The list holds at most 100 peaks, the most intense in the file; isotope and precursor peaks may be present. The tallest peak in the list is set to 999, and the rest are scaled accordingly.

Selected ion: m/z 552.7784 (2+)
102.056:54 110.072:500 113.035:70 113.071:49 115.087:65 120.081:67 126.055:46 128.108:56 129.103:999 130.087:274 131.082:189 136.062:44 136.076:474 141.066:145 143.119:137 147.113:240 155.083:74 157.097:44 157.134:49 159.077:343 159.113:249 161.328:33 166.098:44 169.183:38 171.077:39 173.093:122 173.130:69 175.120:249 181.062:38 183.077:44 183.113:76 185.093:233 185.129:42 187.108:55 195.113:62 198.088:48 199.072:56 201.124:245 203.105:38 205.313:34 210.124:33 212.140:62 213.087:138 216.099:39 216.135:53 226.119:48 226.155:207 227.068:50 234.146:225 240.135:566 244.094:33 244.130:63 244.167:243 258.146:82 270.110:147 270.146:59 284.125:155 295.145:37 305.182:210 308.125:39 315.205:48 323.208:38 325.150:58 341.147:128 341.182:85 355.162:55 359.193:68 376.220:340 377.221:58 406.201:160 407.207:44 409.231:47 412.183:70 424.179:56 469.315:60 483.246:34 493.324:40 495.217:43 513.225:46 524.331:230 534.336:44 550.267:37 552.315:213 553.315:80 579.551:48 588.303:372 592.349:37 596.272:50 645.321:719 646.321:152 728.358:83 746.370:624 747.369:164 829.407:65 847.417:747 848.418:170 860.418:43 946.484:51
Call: ASVTTGPDAASK (very high)
Explained intensity: 64%
Bonds covered: 9 of 11
Source protein: Small ribosomal subunit protein uS10m (mrp-10, Q7RYL4)
Protein positions: 36-47
Protein's organism: Neurospora crassa
Neutral mass: 1103.542 Da
Peptide ends: one end was not made by the enzyme
Residues the ladder does not order: A1-S2, P7-D8
Peak assignments:
y1 147.113
y2 234.146
y3 305.182
y4 376.220
y6 588.303
y7 645.321
y8 746.370
y9 847.417
y10 946.484
b2 159.077
b3 258.146
b4 359.193
y1-H2O 129.103
y1-NH3 130.087
y2-H2O 216.135
y8-H2O 728.358
y9-H2O 829.407
b2-H2O 141.066
b3-H2O 240.135
b4-H2O 341.182
a2 131.082
int(GP) 155.083
int(SV-CO) 159.113
int(VT-CO) 173.130
int(VT-H2O) 183.113
int(PD-CO) 185.093
int(SV) 187.108
int(VT) 201.124
int(TT) 203.105
int(PD) 213.087
int(GPD) 270.110
int(PDA) 284.125
int(GPDA) 341.147
int(PDAA) 355.162
y4 13C 377.221
y7 13C 646.321
y8 13C 747.369
y9 13C 848.418

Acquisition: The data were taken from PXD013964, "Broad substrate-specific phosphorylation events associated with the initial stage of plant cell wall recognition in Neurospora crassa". Sampled organism(s): Neurospora crassa. Experimental condition: strain: FGSC 2489; genotype: wild type; medium: Vogel's salts, pre-grown on 2% sucrose; treatment: D-xylose; dose: 2 mM; time: 2 minute. Enzymatic digestion was performed using trypsin. Tandem mass spectra were obtained on Q Exactive.